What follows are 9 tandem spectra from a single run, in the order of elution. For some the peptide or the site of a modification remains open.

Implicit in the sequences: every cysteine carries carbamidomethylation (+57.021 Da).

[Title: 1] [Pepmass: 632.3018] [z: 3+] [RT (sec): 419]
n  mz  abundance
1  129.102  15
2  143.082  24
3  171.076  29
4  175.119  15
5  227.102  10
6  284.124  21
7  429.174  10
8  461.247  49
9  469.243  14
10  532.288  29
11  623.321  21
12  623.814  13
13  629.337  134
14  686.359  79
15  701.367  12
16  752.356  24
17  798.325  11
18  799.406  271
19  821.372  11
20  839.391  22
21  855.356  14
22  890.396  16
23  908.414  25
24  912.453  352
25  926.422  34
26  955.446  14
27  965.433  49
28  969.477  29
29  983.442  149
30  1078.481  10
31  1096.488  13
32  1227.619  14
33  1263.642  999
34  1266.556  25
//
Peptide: KGP[+15.9949]P[+15.9949]GP[+15.9949]P[+15.9949]GSSGP[+15.9949]P[+15.9949]GPAGATGR (likely)
Explained peaks:
143.082,int. GP[+15.9949]-CO
171.076,int. GP[+15.9949]
175.119,y1+
227.102,int. P[+15.9949]P[+15.9949]
284.124,int. GP[+15.9949]P[+15.9949]
461.247,y5+
469.243,b5+
532.288,y6+
629.337,y7+
686.359,y8+
752.356,b8+
799.406,y9+
821.372,b9-H2O+
839.391,b9+
908.414,b10-H2O+
912.453,y10+
926.422,b10+
955.446,a11+
965.433,b11-H2O+
969.477,y11+
983.442,b11+
1078.481,b12-H2O+
1096.488,b12+
1266.556,b14+

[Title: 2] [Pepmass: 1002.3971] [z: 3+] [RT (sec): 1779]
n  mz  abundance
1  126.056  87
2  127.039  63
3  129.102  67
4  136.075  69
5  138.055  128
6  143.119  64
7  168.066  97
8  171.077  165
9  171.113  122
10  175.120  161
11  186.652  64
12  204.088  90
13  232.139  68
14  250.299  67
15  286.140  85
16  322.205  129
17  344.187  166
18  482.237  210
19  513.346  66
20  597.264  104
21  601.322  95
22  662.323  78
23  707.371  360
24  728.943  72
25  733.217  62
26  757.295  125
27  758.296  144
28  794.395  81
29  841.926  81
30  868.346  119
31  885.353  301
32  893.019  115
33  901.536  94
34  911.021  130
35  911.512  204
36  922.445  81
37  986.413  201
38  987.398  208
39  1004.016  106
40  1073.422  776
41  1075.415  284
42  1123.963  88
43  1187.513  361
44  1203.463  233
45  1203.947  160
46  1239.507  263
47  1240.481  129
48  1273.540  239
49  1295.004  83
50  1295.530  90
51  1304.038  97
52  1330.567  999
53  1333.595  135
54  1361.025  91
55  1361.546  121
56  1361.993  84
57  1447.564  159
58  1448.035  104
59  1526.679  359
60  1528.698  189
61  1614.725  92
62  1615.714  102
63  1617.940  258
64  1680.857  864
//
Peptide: LGN[+0.9840]N[+0.9840]EACSSCHCSPVGSLSTQCDSYGR (toss-up)
Explained peaks:
136.075,imm. Y
143.119,a2+
171.113,b2+
175.120,y1+
232.139,y2+
286.140,b3+
482.237,y4+
597.264,y5+
757.295,y6+
885.353,y7+
986.413,y8+
1073.422,y9+
1273.540,y11+
1330.567,y12+
1526.679,y14+

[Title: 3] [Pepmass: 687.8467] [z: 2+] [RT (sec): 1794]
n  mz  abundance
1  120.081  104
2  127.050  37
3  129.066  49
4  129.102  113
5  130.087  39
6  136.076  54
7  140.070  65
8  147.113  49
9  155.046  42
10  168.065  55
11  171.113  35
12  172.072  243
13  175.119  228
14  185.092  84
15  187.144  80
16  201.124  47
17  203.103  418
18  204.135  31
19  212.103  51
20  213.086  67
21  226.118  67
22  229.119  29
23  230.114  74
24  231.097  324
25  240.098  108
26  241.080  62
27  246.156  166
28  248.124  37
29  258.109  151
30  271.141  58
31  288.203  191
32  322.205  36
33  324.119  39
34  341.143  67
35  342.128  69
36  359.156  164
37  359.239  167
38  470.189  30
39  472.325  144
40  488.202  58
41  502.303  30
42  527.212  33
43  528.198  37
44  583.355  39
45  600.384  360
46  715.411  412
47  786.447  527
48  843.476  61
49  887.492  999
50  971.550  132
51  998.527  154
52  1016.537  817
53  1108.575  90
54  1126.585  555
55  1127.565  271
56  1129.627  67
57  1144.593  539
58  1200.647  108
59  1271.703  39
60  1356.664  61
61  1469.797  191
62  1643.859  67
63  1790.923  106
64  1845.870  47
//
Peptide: TEQQ[+0.9840]TADQLLAR (near certain)
Mods: deamidation on Q4
Precursor error: +0.1 ppm
From protein: Laminin subunit gamma-1 (LAMC1, P11047)
Position in protein: 1330-1341
Taxon: Homo sapiens
Order not shown by the fragments: T1-E2
Explained peaks:
175.119,y1+
203.103,a2+
213.086,b2-H2O+
230.114,int. EQ-CO
231.097,b2+
240.098,int. EQ-H2O
246.156,y2+
258.109,int. EQ
341.143,b3-H2O+
342.128,b3-NH3+
359.156,b3+
359.239,y3+
470.189,b4-H2O+
472.325,y4+
488.202,b4+
583.355,y5-NH3+
600.384,y5+
715.411,y6+
786.447,y7+
887.492,y8+
998.527,y9-H2O+
1016.537,y9+
1126.585,y10-H2O+
1127.565,y10-NH3+
1144.593,y10+

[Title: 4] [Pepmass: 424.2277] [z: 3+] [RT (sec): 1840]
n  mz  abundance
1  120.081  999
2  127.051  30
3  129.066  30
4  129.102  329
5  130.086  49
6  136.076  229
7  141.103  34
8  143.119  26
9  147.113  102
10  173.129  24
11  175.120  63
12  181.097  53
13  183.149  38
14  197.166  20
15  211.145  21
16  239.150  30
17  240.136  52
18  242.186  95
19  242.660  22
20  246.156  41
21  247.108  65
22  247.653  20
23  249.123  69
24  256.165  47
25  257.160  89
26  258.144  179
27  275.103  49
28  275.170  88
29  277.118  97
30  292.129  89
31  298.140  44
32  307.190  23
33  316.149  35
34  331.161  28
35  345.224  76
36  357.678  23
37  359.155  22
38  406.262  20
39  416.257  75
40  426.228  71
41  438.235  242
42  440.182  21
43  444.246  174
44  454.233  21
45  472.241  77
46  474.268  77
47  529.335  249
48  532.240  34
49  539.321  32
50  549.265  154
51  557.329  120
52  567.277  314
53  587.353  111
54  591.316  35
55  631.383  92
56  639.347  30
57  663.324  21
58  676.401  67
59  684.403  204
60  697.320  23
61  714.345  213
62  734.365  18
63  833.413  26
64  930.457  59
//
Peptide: LKN[+0.9840]SLFEYQK (very likely)
Mods: deamidation on N3
Precursor error: +0.6 ppm
From protein: Fibrinogen alpha chain (FGA, P02671)
Position in protein: 88-97
Taxon: Homo sapiens
Order not shown by the fragments: L1-K2, N3-S4
Explained peaks:
120.081,imm. F
129.102,y1-H2O+
130.086,y1-NH3+
136.076,imm. Y
147.113,y1+
242.186,b2+
249.123,int. FE-CO
257.160,y2-H2O+
258.144,y2-NH3+
275.170,y2+
277.118,int. FE
292.129,int. YQ
298.140,int. N[+0.9840]SL-H2O
316.149,int. N[+0.9840]SL
331.161,int. KN[+0.9840]S
357.678,y5++
438.235,y3+
440.182,int. FEY
444.246,b4+
529.335,a5+
539.321,b5-H2O+
549.265,y4-H2O+
557.329,b5+
567.277,y4+
697.320,y5-NH3+
714.345,y5+

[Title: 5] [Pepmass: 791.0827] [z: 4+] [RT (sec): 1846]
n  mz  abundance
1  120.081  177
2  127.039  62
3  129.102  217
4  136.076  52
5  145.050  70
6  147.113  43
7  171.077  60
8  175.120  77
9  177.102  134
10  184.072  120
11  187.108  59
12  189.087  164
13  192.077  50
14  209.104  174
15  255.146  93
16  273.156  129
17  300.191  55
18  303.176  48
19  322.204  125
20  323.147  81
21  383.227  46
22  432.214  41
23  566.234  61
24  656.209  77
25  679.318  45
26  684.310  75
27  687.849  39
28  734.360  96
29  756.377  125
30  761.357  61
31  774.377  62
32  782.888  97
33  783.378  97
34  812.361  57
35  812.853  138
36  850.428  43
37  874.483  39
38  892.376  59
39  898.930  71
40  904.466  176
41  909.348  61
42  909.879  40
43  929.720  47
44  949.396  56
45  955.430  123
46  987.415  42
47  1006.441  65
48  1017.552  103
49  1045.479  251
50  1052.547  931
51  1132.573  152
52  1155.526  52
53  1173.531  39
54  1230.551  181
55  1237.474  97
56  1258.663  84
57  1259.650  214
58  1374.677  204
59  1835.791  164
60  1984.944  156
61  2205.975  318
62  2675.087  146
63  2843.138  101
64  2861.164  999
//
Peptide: GSGVGECGDHPCLPNPCHGGAPCQN[+0.9840]LEAGR (toss-up); GSGVGECGDHPCLPNPCHGGAPCQ[+0.9840]NLEAGR (toss-up)
These differ only in where the modification sits.
From protein: Agrin (AGRN, O00468)
Position in protein: 1542-1571
Taxon: Homo sapiens
Explained peaks for the first candidate:
175.120,y1+
184.072,b3-H2O+
273.156,y5++
303.176,y3+
323.147,int. HGGA
432.214,y4+
684.310,y13++
812.853,y15++
892.376,y24+++
909.879,y17-NH3++
987.415,y27+++
1006.441,y28+++
1045.479,y9+
1155.526,y11-H2O+
1173.531,y11+
1230.551,y12+
1835.791,y17+
2205.975,y20+
2675.087,y24+
2843.138,y26-H2O+
2861.164,y26+

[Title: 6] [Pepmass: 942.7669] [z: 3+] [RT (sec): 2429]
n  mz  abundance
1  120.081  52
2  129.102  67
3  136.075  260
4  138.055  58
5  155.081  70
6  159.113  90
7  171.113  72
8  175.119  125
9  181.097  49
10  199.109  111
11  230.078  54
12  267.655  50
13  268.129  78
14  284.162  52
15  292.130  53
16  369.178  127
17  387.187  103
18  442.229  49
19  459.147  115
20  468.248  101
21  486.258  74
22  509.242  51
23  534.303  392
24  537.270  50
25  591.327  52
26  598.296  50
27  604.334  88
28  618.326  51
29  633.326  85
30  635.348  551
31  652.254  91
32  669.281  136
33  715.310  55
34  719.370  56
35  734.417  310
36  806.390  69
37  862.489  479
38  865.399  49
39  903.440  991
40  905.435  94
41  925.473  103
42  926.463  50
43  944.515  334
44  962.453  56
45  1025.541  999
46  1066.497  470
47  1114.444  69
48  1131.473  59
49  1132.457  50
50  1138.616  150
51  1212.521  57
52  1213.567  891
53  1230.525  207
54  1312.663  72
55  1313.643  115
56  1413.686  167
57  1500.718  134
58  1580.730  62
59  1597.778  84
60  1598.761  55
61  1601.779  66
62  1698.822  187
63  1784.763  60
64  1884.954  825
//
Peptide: QATAHCPN[+0.9840]SYVNN[+0.9840]NDIYQVTPVYR (long shot); QATAHCPN[+0.9840]SYVNNN[+0.9840]DIYQVTPVYR (long shot); QATAHCPN[+0.9840]SYVN[+0.9840]NNDIYQVTPVYR (long shot); QATAHCPN[+0.9840]SYVNNNDIYQVTPVYR as its M+1 isotope (long shot)
From protein: Tubulointerstitial nephritis antigen-like (TINAGL1, Q9GZM7)
Position in protein: 322-345
Taxon: Homo sapiens
Explained peaks for the first candidate:
136.075,imm. Y
175.119,y1+
267.655,y4++
459.147,int. NN[+0.9840]ND
509.242,b5+
534.303,y4+
618.326,y5-NH3+
635.348,y5+
652.254,b6-NH3+
669.281,b6+
734.417,y6+
862.489,y7+
1025.541,y8+
1114.444,b10-NH3+
1131.473,b10+
1138.616,y9+
1212.521,b11-H2O+
1230.525,b11+

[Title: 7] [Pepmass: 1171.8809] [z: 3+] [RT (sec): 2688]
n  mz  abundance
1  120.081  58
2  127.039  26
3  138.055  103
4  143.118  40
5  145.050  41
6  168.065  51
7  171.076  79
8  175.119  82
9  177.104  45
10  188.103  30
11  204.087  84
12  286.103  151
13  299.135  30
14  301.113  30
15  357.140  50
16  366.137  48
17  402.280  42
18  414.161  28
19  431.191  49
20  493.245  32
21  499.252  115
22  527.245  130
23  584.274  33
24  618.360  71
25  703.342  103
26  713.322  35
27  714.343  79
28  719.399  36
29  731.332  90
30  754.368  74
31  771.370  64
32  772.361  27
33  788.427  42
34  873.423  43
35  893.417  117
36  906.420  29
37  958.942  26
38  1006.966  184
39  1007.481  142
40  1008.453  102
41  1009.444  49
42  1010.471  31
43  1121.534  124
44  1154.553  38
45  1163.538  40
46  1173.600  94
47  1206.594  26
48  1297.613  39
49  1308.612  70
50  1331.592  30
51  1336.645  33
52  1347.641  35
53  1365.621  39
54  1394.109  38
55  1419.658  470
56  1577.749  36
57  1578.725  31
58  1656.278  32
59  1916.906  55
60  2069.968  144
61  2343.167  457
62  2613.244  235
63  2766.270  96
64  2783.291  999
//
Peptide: GFP[+15.9949]GDAGLP[+15.9949]GP[+15.9949]P[+15.9949]GFLGPP[+15.9949]GPAGTP[+15.9949]GQIDCDTDVKR (long shot)
Explained peaks:
120.081,imm. F
171.076,int. P[+15.9949]G
175.119,y1+
177.104,a2+
286.103,int. P[+15.9949]GD
299.135,int. P[+15.9949]GQ
301.113,int. GDAG
357.140,int. P[+15.9949]GDA
402.280,y3+
414.161,int. P[+15.9949]GDAG
431.191,int. P[+15.9949]P[+15.9949]GF
493.245,int. PP[+15.9949]GPAG
527.245,int. P[+15.9949]GQID
618.360,y5+
703.342,a8+
713.322,b8-H2O+
731.332,b8+
873.423,y16++
893.417,y7+
1006.966,y19++
1008.453,y8+
1121.534,y9+
1331.592,b14+
1419.658,y12+
1577.749,y14+
2069.968,y20+
2613.244,y25+
2766.270,y27-NH3+
2783.291,y27+

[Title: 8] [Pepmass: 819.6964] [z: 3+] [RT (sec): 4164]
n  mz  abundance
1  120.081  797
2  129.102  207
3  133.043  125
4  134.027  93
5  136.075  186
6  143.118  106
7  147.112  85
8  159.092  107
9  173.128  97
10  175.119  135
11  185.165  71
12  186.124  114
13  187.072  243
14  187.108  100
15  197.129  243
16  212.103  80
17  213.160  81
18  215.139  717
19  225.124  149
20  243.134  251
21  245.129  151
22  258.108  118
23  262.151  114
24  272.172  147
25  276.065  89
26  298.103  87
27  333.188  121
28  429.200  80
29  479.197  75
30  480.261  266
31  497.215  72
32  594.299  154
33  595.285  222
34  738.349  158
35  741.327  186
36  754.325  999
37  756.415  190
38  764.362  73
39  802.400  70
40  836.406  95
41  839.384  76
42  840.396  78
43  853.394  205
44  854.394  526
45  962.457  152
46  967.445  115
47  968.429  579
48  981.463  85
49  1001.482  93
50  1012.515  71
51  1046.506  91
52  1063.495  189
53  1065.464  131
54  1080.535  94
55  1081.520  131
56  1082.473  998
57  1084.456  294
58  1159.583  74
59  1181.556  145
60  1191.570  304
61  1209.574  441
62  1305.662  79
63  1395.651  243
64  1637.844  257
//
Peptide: FTTM[+15.9949]PFLFCNVNDVCNFASR as its M+1 isotope (very likely)
Mods: oxidation on M4
Order not shown by the fragments: F1-M4, P5-F6, L7-F8, C9-N10
Explained peaks:
120.081,imm. F
133.043,imm. C(cam)
175.119,y1+
245.129,y2-NH3+
262.151,y2+
333.188,y3+
479.197,b4-H2O+
480.261,y4+
497.215,b4+
594.299,y5+
741.327,b6+
754.325,y6+
836.406,b7-H2O+
853.394,y7+
854.394,y7+ isotope
968.429,y8+
1001.482,b8+
1082.473,y9+
1181.556,y10+

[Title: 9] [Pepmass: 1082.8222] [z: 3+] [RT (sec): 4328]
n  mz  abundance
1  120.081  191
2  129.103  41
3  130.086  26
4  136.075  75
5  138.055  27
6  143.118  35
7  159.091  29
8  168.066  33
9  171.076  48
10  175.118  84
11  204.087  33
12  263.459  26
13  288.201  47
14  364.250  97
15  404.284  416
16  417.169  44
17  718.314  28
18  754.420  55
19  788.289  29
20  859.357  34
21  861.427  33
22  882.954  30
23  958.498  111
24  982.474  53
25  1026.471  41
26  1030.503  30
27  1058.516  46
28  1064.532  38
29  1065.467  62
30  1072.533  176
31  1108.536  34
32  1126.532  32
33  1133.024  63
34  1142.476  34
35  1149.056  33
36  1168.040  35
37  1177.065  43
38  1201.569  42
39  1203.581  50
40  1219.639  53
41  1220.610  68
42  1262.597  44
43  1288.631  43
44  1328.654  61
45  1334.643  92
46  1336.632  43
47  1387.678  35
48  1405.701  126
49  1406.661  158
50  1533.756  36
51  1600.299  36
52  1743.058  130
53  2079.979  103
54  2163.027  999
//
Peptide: EGTFCQTASGQ[+0.9840]DGSGPFLADFNGFSHLELR (toss-up); EGTFCQTASGQDGSGPFLADFN[+0.9840]GFSHLELR (long shot)
These differ only in where the modification sits.
Explained peaks for the first candidate:
120.081,imm. F
175.118,y1+
288.201,y2+
417.169,b4-H2O+
754.420,y6+
958.498,y8+
982.474,y18++
1072.533,y9+
1133.024,y21++
1168.040,y22-NH3++
1219.639,y10+
1262.597,y24++
1334.643,y11+
1387.678,y12-H2O+
1405.701,y12+
1406.661,y26++

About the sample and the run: Species: Homo sapiens. The sample: material: laser-microdissected glomeruli (FFPE kidney biopsy). The proteins underwent trypsin digestion.